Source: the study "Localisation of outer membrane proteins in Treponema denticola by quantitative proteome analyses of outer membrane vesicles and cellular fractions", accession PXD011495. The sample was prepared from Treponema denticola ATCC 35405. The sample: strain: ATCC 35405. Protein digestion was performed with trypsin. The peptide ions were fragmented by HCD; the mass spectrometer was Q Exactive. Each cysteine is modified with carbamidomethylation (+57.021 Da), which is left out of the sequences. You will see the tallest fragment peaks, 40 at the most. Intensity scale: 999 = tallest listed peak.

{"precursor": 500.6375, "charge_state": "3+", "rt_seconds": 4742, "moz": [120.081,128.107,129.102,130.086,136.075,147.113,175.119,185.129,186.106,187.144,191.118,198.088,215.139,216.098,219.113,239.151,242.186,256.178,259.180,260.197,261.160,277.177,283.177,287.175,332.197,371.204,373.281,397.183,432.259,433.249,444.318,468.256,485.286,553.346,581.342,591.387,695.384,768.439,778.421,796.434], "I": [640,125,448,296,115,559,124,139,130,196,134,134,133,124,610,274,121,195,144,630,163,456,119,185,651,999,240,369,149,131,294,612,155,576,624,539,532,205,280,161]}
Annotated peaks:
b2-NH3²⁺: 120.081
y1-H2O: 129.102
y1-NH3: 130.086
y1: 147.113
AI internal: 185.129
b3²⁺: 186.106
y3²⁺: 187.144
FA-CO internal: 191.118
NT-H2O internal: 198.088
TI internal: 215.139
NT internal: 216.098
FA internal: 219.113
b2-NH3: 239.151
y2-H2O: 242.186
b2: 256.178
y2: 260.197
IF internal: 261.160
IFA internal: 332.197
b3: 371.204
y3: 373.281
y4: 444.318
b4: 468.256
a5: 553.346
b5: 581.342
y5: 591.387
b6: 695.384
a7: 768.439
b7-H2O: 778.421
b7: 796.434
Candidate sequences:
#1 VRDPINTIFAILK (0.99)
Modified residues: none
Formula: C70H118N18O18
Theoretical neutral mass: 1498.8871 Da
Error: +2.3 ppm
Share of listed intensity explained: 84%
Species: Treponema denticola
Precursor neutral mass: 1498.891 Da